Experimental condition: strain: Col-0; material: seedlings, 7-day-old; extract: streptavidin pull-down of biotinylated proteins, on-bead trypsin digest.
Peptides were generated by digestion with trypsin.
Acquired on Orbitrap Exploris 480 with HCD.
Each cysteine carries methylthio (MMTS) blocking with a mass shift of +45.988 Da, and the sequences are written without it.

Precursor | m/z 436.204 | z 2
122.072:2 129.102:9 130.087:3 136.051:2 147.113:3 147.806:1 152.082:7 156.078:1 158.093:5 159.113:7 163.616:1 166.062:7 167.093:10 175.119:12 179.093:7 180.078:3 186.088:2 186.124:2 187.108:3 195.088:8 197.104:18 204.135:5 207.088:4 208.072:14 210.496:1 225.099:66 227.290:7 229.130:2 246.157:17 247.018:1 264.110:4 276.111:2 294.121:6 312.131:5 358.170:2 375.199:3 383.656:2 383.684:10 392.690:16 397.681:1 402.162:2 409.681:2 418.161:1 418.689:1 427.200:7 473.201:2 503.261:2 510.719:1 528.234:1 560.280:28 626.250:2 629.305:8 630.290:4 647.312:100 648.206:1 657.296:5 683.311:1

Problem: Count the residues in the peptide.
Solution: 8 residues in total.

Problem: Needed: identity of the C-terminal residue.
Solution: Residue: arginine (R).

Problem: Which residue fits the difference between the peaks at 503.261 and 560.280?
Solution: Gap 57.019: glycine (G), residue mass 57.021.

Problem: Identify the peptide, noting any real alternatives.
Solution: SHSGQEAR
Probability correct: 99%
Also possible: none found

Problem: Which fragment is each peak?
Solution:
* 158.093 = y1-NH3+
* 175.119 = y1+
* 186.088 = int. GQ
* 197.104 = a2+
* 207.088 = b2-H2O+
* 225.099 = b2+
* 229.130 = y2-NH3+
* 246.157 = y2+
* 294.121 = b3-H2O+
* 312.131 = b3+
* 358.170 = y3-NH3+
* 375.199 = y3+
* 383.684 = y7-H2O++
* 392.690 = y7++
* 402.162 = int. SGQE
* 427.200 = precursor-H2O++
* 503.261 = y4+
* 560.280 = y5+
* 626.250 = b6+
* 629.305 = y6-H2O+
* 630.290 = y6-NH3+
* 647.312 = y6+

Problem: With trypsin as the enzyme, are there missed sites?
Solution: No.